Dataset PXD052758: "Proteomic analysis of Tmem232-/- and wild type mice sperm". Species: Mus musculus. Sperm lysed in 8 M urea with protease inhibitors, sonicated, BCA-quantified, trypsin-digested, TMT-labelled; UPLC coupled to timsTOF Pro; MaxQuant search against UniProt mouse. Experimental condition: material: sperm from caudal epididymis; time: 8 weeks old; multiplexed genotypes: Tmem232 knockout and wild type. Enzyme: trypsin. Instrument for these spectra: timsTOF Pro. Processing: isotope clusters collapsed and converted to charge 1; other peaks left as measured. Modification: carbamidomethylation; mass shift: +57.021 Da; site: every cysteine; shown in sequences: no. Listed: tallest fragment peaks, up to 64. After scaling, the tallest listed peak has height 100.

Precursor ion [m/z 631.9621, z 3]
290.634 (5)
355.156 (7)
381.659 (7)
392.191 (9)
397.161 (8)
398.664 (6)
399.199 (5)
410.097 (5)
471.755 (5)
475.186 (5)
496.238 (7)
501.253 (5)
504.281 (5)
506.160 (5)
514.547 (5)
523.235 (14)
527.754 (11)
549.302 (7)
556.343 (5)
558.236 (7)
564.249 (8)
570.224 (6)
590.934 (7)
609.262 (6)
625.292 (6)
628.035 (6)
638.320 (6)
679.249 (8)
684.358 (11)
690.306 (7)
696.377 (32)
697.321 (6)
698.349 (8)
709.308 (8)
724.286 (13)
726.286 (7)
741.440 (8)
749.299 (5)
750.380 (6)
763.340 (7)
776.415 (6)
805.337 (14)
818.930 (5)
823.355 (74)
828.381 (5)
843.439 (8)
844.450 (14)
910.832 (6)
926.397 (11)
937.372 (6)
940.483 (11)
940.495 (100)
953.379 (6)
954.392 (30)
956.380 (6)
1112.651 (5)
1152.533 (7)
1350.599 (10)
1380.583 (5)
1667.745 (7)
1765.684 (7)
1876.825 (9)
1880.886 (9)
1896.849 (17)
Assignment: VCHPNTNMPFFMISAK
Confidence in the match: strong
PTMs: only the fixed ones; Chemical formula: C84H128N22O22S3; Theoretical neutral mass: 1892.8736 Da; Precursor error: -4.8 ppm; Bond coverage: 7 of 15; Neutral mass: 1892.864 Da; Order not shown by the fragments: V1-H3, P4-T6, M12-K16
Identified fragments: y8 (940.495), b7 (823.355), y6 (696.377), b8 (954.392), b7-H2O (805.337), int(MPFF) (523.235), y9-NH3^2+ (527.754), a8 (926.397), b6 (709.308), b3 (397.161), y7 (843.439), y5 (549.302), int(PNTNM) (558.236), b6^2+ (355.156), b8-NH3 (937.372)